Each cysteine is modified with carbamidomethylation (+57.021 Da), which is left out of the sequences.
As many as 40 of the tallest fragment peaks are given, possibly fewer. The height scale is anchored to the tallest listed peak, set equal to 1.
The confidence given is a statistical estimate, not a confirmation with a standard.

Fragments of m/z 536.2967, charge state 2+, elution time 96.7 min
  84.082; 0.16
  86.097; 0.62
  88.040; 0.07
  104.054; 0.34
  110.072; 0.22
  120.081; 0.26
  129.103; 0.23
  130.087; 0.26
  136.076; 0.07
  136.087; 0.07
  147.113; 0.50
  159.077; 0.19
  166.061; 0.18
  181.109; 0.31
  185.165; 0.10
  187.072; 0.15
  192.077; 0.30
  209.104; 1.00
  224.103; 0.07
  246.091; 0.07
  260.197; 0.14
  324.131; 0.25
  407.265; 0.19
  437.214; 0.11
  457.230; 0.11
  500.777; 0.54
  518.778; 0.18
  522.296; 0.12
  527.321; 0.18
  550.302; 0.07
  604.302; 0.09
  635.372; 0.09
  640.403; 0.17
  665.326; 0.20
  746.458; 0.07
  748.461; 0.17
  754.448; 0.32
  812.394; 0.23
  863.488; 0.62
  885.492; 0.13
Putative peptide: AHDLLN(+0.98)FIK (99%)
Mods: deamidation on N6
Formula: C50H78N12O14
Monoisotopic mass: 1070.5760 Da
Bond coverage: 8 of 8
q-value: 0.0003
Protein match: 5'-3' exoribonuclease 1 (XRN1, P22147)
Precursor neutral mass: 1070.579 Da
Peak labels: 84.082: K-17 immonium | 86.097: L/I immonium | 88.040: D immonium | 110.072: H immonium | 120.081: F immonium | 129.103: y1-18 | 130.087: y1-17 | 147.113: y1 | 181.109: a2 | 209.104: b2 | 260.197: y2 | 324.131: b3 | 407.265: y3 | 437.214: b4 | 457.230: internal-DLLN(+0.98) | 500.777: y8^2+ | 522.296: y4 | 550.302: b5 | 635.372: y5 | 665.326: b6 | 748.461: y6 | 812.394: b7 | 863.488: y7

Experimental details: Sampled organism(s): Saccharomyces cerevisiae. The protease here was trypsin. Mass spectrometer Q Exactive, fragmentation HCD.